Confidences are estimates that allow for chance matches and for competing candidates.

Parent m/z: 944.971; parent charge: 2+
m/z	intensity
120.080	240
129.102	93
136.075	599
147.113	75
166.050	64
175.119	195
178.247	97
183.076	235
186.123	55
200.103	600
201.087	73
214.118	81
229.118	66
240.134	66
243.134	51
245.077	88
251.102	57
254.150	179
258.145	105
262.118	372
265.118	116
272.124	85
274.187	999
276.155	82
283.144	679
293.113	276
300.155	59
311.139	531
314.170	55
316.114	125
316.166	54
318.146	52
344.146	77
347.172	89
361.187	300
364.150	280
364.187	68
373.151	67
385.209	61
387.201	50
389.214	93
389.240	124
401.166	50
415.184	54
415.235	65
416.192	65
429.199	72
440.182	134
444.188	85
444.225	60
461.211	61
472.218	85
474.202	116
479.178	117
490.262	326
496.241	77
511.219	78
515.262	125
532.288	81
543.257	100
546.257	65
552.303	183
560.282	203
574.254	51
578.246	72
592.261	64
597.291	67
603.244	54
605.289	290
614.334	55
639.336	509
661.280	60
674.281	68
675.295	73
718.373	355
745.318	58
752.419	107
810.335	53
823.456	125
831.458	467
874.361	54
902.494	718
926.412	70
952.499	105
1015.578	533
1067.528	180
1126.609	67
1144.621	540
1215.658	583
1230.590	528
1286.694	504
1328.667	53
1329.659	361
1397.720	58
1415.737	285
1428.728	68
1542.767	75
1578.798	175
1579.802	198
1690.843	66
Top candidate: YFYEAAELALIDTDVR [0.99]
Mods: none; Molecular formula: C87H129N19O28; Monoisotopic mass: 1887.9254 Da; Explained intensity: 59%; Observed mass: 1887.927 Da
Assigned peaks:
- 120.080: immonium F
- 136.075: immonium Y
- 175.119: y1
- 183.076: internal EA-H2O
- 201.087: internal EA
- 229.118: internal ID
- 243.134: internal EL
- 265.118: internal YE-CO
- 272.124: internal EAA
- 274.187: y2
- 283.144: a2
- 293.113: internal YE
- 311.139: b2
- 314.170: internal AEL
- 364.150: internal YEA
- 385.209: internal AAEL
- 389.214: y3
- 401.166: internal EAAE
- 440.182: internal FYE
- 474.202: b3
- 490.262: y4
- 511.219: internal FYEA
- 603.244: b4
- 605.289: y5
- 674.281: b5
- 718.373: y6
- 745.318: b6
- 831.458: y7
- 874.361: b7
- 902.494: y8
- 1015.578: y9
- 1126.609: y10-H2O
- 1144.621: y10
- 1215.658: y11
- 1286.694: y12
- 1397.720: y13-H2O
- 1415.737: y13
- 1578.798: y14
- 1579.802: y14 13C

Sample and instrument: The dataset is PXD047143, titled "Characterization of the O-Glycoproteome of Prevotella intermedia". The origin of the sample is Prevotella intermedia ATCC 25611 = DSM 20706. The enzyme used for digestion was trypsin. Instrument used: Orbitrap Fusion Lumos.